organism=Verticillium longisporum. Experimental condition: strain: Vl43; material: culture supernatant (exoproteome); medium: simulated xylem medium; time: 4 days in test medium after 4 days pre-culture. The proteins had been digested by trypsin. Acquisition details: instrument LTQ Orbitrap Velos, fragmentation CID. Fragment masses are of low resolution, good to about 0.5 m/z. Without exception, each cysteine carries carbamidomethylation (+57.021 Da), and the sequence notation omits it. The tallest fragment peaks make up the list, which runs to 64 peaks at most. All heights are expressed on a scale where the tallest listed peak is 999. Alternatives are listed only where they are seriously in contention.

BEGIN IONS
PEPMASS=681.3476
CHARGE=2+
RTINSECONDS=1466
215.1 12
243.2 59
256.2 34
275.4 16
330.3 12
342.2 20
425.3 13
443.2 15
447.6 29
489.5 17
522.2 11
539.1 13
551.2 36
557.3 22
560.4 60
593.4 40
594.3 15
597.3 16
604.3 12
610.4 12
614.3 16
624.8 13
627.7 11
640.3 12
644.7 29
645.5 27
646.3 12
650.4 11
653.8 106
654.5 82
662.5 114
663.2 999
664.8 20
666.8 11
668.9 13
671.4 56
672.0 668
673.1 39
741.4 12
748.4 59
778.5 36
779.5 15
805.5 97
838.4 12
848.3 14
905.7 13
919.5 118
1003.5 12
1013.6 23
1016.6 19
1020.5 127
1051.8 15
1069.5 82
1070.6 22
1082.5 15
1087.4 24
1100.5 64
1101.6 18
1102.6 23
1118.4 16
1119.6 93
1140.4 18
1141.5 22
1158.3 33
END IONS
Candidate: IEVTNGGSDTLAGK
P(correct): 99%
Runners-up: none in contention
Mods: none
Formula: C56H96N16O23
Mass error: -2.0 ppm
Taxon: Verticillium longisporum
Cleavage: one end was not made by the enzyme
Stretches of unproven order: I1-E2, S8-L11, A12-K14
Fragment annotation:
243.2 b2
557.3 b5
560.4 y12(2+)
654.5 b7-NH3
671.4 b7
672.0 parent-H2O(2+)
748.4 y8
805.5 y9
919.5 y10
1020.5 y11
1069.5 b11-H2O
1087.4 b11
1102.6 y12-NH3
1119.6 y12
1141.5 b12-NH3